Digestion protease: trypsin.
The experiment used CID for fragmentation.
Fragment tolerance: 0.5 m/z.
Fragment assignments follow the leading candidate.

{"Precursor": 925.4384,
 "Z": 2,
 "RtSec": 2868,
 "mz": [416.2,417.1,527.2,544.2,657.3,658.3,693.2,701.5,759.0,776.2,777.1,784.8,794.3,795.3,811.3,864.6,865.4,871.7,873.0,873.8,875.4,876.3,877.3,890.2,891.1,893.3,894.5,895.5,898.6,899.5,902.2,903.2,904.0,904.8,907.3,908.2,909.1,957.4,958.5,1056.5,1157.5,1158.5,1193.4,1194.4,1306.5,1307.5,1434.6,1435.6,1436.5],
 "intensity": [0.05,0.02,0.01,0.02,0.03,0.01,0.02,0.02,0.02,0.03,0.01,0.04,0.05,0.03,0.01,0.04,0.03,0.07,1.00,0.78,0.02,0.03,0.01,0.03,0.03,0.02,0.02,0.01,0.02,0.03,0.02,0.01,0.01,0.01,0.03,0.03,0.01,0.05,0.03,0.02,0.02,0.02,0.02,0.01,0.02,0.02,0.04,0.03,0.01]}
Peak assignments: 416.2 y4, 544.2 y5, 657.3 y6, 957.4 y8, 1157.5 y10, 701.5 y12²⁺, 893.3 b7, 1306.5 b10, 1434.6 b11, 776.2 b6-H2O, 875.4 b7-H2O, 876.3 b7-NH3, 417.1 y4 M+1, 658.3 y6 M+1, 777.1 b6-H2O M+1, 877.3 b7-NH3 M+1, 958.5 y8 M+1, 1307.5 b10 M+1, 1435.6 b11 M+1
Interpretation: [Carbamidomethyl]-YLDEDTVYHLQPSGR
Chance of being right: 35%
Competing matches: nothing close
Precursor neutral mass: 1848.862 Da